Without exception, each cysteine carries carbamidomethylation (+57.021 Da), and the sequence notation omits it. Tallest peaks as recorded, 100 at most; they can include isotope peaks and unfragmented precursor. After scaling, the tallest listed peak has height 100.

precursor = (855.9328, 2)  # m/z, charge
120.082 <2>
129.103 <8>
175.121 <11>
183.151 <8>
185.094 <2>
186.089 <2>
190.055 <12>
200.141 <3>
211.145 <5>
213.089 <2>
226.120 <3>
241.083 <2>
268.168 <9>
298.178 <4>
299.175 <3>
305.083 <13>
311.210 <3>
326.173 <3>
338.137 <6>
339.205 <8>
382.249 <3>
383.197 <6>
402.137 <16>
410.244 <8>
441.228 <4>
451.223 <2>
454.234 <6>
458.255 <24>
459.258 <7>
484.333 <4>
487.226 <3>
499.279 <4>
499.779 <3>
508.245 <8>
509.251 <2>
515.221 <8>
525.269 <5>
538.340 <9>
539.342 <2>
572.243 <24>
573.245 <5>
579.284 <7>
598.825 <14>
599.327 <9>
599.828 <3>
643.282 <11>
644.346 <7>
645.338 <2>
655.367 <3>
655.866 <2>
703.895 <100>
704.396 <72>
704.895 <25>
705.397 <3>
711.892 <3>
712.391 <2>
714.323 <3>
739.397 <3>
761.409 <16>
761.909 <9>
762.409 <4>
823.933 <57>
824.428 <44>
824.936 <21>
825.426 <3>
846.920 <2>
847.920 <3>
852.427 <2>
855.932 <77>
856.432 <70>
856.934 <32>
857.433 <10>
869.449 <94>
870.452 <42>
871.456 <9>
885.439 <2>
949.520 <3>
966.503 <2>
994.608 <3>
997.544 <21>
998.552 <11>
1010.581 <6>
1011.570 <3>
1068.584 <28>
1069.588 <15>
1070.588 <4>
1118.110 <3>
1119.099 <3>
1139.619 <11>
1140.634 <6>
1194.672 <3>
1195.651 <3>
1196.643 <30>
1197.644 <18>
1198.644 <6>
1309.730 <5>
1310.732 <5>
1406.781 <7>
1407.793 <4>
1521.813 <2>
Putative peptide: [Acetyl]-M[Oxidation]DPLGAAKPQWPWR
Reliability: 0.99
Modified residues: acetylation on the N-terminus and oxidation on M1 | Theoretical neutral mass: 1709.8348 Da | Cleavages seen: 10 of 13 | Residues whose order the peaks leave open: P9-W11, P12-W13
Assignments: 175.121 = y1, 183.151 = int. PL-CO, 185.094 = int. DP-CO, 190.055 = b1, 200.141 = int. AK, 211.145 = int. PL, 213.089 = int. DP, 226.120 = int. PQ, 241.083 = b2-CH4SO, 268.168 = int. PLG, 305.083 = b2, 326.173 = int. DPL, 338.137 = b3-CH4SO, 339.205 = int. PLGA, 383.197 = int. DPLG, 402.137 = b3, 410.244 = int. PLGAA, 441.228 = y3-NH3, 451.223 = b4-CH4SO, 458.255 = y3, 459.258 = y3 M+1, 487.226 = a4, 499.279 = y7++, 499.779 = y7++ M+1, 508.245 = b5-CH4SO, 509.251 = b5-CH4SO M+1, 515.221 = b4, 538.340 = int. PLGAAK, 539.342 = int. PLGAAK M+1, 572.243 = b5, 573.245 = b5 M+1, 579.284 = b6-CH4SO, 598.825 = y10++, 599.327 = y10++ M+1, 599.828 = y10++ M+2, 643.282 = b6, 655.367 = y11++, 655.866 = y11++ M+1, 703.895 = y12++, 704.396 = y12++ M+1, 704.895 = y12++ M+2, 705.397 = y12++ M+3, 714.323 = b7, 761.409 = y13++, 761.909 = y13++ M+1, 762.409 = y13++ M+2, 823.933 = precursor-CH4SO++, 824.428 = precursor-CH4SO++ M+1, 824.936 = precursor-CH4SO++ M+2, 846.920 = precursor-H2O++, 852.427 = y6-NH3, 855.932 = precursor++, 856.432 = precursor++ M+1, 856.934 = precursor++ M+2, 857.433 = precursor++ M+3, 869.449 = y6, 870.452 = y6 M+1, 871.456 = y6 M+2, 997.544 = y7, 998.552 = y7 M+1, 1068.584 = y8, 1069.588 = y8 M+1, 1070.588 = y8 M+2, 1139.619 = y9, 1196.643 = y10, 1197.644 = y10 M+1, 1198.644 = y10 M+2, 1309.730 = y11, 1310.732 = y11 M+1, 1406.781 = y12, 1407.793 = y12 M+1, 1521.813 = y13

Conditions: Taxonomy: Homo sapiens. Proteins were digested with trypsin. The fragments were produced by HCD.